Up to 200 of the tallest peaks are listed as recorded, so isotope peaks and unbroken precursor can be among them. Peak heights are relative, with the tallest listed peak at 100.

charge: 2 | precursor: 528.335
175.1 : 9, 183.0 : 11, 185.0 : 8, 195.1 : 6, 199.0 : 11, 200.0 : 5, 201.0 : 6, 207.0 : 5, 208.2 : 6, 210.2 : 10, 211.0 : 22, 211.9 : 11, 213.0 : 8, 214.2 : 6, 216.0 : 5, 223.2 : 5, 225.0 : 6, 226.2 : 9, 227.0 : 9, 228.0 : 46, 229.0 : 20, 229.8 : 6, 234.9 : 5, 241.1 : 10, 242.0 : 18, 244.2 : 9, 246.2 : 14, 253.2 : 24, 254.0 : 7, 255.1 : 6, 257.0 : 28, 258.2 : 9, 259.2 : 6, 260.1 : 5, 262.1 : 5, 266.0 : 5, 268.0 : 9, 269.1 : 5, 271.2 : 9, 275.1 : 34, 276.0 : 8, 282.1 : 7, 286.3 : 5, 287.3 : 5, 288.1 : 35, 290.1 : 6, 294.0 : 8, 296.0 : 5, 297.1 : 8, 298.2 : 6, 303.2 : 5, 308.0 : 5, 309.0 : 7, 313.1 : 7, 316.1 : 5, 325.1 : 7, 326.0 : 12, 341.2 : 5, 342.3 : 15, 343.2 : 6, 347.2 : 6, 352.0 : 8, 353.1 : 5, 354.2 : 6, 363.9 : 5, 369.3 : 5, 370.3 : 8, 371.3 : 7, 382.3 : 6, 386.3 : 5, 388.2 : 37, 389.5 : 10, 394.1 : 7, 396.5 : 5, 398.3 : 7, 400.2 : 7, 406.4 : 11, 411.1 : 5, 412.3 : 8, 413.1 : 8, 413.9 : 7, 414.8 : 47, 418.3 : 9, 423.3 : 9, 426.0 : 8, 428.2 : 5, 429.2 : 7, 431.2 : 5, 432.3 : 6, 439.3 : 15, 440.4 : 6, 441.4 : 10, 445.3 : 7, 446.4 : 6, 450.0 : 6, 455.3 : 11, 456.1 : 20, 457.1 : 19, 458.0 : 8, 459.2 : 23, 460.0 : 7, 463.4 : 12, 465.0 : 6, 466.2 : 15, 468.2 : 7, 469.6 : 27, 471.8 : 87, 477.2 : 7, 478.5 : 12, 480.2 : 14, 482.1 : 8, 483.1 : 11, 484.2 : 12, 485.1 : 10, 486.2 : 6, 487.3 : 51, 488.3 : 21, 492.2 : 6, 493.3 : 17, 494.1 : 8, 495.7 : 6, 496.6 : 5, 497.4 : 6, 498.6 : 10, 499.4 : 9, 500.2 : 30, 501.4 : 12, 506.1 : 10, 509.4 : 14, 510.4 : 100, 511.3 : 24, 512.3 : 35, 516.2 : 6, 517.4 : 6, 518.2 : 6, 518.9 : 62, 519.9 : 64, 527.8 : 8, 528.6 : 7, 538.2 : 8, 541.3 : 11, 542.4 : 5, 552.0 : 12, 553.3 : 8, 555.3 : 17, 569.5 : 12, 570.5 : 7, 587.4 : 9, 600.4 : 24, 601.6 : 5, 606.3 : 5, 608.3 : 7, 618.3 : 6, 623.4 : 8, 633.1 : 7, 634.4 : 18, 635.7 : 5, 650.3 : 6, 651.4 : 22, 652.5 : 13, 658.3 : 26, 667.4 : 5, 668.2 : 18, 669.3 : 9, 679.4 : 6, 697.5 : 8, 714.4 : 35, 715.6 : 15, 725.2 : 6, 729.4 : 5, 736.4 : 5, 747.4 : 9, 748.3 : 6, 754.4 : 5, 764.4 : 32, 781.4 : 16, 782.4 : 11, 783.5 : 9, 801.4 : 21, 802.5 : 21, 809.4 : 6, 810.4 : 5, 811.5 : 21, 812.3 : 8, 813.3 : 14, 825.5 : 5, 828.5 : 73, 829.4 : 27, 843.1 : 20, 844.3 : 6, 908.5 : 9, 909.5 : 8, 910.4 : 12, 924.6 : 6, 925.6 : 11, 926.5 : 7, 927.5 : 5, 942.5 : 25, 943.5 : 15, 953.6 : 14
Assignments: 471.8 y8++, 828.5 y7+, 518.9 precursor-H2O++, 487.3 y4+, 414.8 y7++, 228.0 b2+, 388.2 y3+, 714.4 y6+, 275.1 y2+, 764.4 b7-NH3+, 829.4 y7+ isotope, 942.5 y8+, 600.4 y5+, 211.0 b2-NH3+, 488.3 y4+ isotope, 811.5 y7-NH3+, 456.1 b4+, 668.2 b6+, 781.4 b7+, 715.6 y6+ isotope, 943.5 y8+ isotope, 342.3 b3+, 669.3 b6+ isotope, 812.3 y7-NH3+ isotope, 325.1 b3-NH3+, 650.3 b6-H2O+, 601.6 y5+ isotope
Assignment: INNNIVLKK, high
PTMs: none
Formula: C47H86N14O13
Monoisotopic mass: 1054.6499 Da
Matched intensity: 30%
Cleavages seen: 7 of 8
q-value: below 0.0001
Protein: Uncharacterized protein YehS (yehS, P33355)
Protein's organism: Escherichia coli

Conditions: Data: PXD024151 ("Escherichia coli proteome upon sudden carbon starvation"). organism=Escherichia coli. Experimental condition: material: cells. The protease used was trypsin. Spectra were recorded on LTQ Orbitrap Elite using CID fragmentation. Fragment tolerance: 0.5 m/z.